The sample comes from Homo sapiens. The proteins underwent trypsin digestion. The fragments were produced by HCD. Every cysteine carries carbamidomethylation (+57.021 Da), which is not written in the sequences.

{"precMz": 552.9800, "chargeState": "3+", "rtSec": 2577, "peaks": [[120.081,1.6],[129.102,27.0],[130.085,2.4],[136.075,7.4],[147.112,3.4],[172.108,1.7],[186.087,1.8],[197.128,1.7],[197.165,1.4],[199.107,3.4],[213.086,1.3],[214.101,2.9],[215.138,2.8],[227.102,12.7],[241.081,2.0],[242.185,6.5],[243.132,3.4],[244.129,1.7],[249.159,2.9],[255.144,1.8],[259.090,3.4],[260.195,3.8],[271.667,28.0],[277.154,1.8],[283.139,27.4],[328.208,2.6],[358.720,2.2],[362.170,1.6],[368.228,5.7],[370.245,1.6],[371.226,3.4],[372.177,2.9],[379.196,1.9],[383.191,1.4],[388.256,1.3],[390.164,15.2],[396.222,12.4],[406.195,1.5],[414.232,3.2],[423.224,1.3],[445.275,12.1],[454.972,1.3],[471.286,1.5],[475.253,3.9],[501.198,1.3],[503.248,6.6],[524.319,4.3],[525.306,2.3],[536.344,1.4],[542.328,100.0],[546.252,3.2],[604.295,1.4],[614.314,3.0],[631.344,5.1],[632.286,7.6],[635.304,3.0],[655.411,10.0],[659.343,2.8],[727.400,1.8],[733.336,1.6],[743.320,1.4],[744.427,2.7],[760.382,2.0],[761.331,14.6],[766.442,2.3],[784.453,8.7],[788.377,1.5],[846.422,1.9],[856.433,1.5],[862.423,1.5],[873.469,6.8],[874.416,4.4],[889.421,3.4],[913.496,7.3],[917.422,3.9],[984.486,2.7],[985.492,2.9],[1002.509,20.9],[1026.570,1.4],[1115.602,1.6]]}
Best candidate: LKPQ(deam)YLEELPGQLK (0.90)
Chemical formula: C77H125N17O23
Theoretical neutral mass: 1655.9134 Da
Explained intensity: 83%
Backbone bonds with an ion: 10 of 13
Neutral mass: 1655.918 Da
Annotation: 129.102 is y1-H2O; 130.085 is y1-NH3; 136.075 is immonium Y; 147.112 is y1; 186.087 is int. GQ; 199.107 is int. PQ(deam)-CO; 215.138 is int. LE-CO; 227.102 is int. PQ(deam); 241.081 is int. EE-H2O; 242.185 is b2; 243.132 is int. LE; 249.159 is int. YL-CO; 259.090 is int. EE; 260.195 is y2; 271.667 is y5++; 277.154 is int. YL; 283.139 is int. PGQ; 328.208 is y6++; 370.245 is y3-H2O; 371.226 is y3-NH3; 372.177 is int. LEE; 388.256 is y3; 390.164 is int. PQ(deam)Y; 396.222 is int. LPGQ; 406.195 is int. Q(deam)YL; 445.275 is y4; 503.248 is int. PQ(deam)YL; 525.306 is y5-NH3; 542.328 is y5; 614.314 is b5-NH3; 631.344 is b5; 632.286 is int. PQ(deam)YLE; 655.411 is y6; 727.400 is b6-NH3; 744.427 is b6; 761.331 is int. PQ(deam)YLEE; 766.442 is y7-H2O; 784.453 is y7; 873.469 is b7; 913.496 is y8; 985.492 is b8-NH3; 1002.509 is b8; 1026.570 is y9; 1115.602 is b9